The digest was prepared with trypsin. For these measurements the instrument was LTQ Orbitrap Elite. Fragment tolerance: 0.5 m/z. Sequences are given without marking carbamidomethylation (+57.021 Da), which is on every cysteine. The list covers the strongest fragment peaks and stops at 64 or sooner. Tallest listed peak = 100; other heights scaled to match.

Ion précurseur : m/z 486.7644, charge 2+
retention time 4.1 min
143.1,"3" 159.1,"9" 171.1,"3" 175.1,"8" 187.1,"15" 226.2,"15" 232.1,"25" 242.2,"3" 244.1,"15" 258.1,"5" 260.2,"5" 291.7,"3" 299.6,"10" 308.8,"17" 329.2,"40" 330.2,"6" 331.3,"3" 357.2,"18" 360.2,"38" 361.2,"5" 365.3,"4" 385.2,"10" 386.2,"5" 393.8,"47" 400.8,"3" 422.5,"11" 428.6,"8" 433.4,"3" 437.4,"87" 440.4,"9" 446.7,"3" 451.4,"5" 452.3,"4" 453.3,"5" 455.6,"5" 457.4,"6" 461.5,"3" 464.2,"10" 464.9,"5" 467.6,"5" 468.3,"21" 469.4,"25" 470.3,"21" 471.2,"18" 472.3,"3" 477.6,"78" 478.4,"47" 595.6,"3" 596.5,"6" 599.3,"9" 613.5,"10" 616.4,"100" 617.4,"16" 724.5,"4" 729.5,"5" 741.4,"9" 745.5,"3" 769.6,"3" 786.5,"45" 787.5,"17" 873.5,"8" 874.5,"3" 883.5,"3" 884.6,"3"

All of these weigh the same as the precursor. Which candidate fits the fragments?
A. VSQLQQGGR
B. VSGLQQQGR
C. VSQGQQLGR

Answer: B, VSGLQQQGR.

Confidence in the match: 99%
Marked peaks:
616.4 → y5
437.4 → y8++
477.6 → parent-H2O++
393.8 → y7++
786.5 → y7
360.2 → y3
232.1 → y2
468.3 → b5-NH3
357.2 → b4
308.8 → y5++
787.5 → y7 iso1
617.4 → y5 iso1
187.1 → b2
244.1 → b3
226.2 → b3-H2O
613.5 → b6
159.1 → a2
599.3 → y5-NH3
741.4 → b7
873.5 → y8
175.1 → y1
596.5 → b6-NH3
361.2 → y3 iso1
729.5 → y6
724.5 → b7-NH3
365.3 → y6++
874.5 → y8 iso1